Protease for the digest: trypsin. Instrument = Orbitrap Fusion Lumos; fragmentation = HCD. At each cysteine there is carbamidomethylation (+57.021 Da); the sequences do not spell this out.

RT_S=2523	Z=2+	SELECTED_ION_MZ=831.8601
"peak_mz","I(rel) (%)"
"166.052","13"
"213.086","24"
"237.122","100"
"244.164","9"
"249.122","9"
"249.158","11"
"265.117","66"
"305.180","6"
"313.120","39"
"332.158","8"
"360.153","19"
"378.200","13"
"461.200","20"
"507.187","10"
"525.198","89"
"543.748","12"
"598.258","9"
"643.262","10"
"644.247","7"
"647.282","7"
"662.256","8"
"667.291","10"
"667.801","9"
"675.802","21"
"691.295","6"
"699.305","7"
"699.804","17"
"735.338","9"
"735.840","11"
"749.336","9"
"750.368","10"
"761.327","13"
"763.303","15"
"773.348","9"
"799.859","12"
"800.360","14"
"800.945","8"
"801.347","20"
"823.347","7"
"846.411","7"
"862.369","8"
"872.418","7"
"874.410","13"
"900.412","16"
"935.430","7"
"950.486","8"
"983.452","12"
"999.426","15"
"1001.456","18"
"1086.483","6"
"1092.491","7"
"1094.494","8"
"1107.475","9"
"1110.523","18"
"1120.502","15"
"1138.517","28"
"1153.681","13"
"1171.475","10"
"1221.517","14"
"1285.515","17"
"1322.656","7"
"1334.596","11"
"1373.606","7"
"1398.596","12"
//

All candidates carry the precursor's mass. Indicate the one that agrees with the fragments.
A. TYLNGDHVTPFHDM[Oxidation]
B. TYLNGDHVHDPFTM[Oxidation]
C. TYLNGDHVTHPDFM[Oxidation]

Option C, TYLNGDHVTHPDFM[Oxidation]. Matched b and y ions: 16 for A, 14 for B and 20 for C.

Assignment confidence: 99%
Fragment ions:
166.052  y1
313.120  y2
525.198  y4
662.256  y5
763.303  y6
862.369  y7
999.426  y8
1171.475  y10
1285.515  y11
643.262  y11^2
1398.596  y12
699.804  y12^2
265.117  b2
378.200  b3
801.347  b7
900.412  b8
1001.456  b9
1138.517  b10
675.802  b12^2
749.336  b13^2
249.122  y2-CH4SO
461.200  y4-CH4SO
507.187  y4-H2O
598.258  y5-CH4SO
644.247  y5-H2O
699.305  y6-CH4SO
935.430  y8-CH4SO
1107.475  y10-CH4SO
1221.517  y11-CH4SO
1334.596  y12-CH4SO
667.801  y12-CH4SO^2
691.295  y12-NH3^2
983.452  b9-H2O
1120.502  b10-H2O
667.291  b12-NH3^2
237.122  a2
773.348  a7
872.418  a8
1110.523  a10
799.859  parent-CH4SO^2
823.347  parent-NH3^2
213.086  int PD
360.153  int PDF
800.360  parent-CH4SO^2+i